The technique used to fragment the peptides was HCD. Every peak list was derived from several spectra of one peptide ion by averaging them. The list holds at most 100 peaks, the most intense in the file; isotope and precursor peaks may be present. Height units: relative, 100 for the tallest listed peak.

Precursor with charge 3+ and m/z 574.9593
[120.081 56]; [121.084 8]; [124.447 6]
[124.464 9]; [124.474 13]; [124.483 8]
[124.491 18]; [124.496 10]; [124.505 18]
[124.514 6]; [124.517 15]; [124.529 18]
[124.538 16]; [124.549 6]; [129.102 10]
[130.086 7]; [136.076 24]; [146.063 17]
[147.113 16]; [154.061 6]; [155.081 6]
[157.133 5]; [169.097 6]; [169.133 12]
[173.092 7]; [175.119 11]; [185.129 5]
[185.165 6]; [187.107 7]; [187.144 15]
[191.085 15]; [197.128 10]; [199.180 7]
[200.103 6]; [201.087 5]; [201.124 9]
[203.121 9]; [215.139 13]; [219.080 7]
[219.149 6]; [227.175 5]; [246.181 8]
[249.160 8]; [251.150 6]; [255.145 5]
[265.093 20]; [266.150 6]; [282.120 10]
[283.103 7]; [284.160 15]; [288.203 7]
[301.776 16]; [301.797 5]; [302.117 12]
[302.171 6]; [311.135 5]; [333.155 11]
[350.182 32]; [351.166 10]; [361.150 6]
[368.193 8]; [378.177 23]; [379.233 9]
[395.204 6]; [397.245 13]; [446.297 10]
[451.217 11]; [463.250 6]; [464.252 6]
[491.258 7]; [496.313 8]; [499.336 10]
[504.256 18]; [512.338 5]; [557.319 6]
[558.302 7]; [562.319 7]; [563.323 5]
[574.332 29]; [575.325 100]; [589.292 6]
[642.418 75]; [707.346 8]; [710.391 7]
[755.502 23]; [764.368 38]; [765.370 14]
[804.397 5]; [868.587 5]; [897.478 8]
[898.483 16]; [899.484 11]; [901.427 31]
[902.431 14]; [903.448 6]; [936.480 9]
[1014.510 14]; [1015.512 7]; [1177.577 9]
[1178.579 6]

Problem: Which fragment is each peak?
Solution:
- 175.119: y1 +R
- 707.346: y6
- 764.368: y7 +G
- 901.427: y8 +H
- 451.217: y8++
- 1014.510: y9 +L
- 1177.577: y10 +Y
- 589.292: y10++
- 219.080: b2 +MS
- 255.145: y2-NH3
- 302.117: b3-H2O
- 191.085: a2
- 284.160: int. STL-H2O
- 302.171: int. STL
- 120.081: immonium F
- 136.076: immonium Y
- 121.084: immonium F iso1
- 765.370: y7 iso1
- 902.431: y8 iso1
- 903.448: y8 iso2
- 1015.512: y9 iso1
- 1178.579: y10 iso1

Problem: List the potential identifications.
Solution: MSTLLYLHGFNSSPR
Conf.: 0.99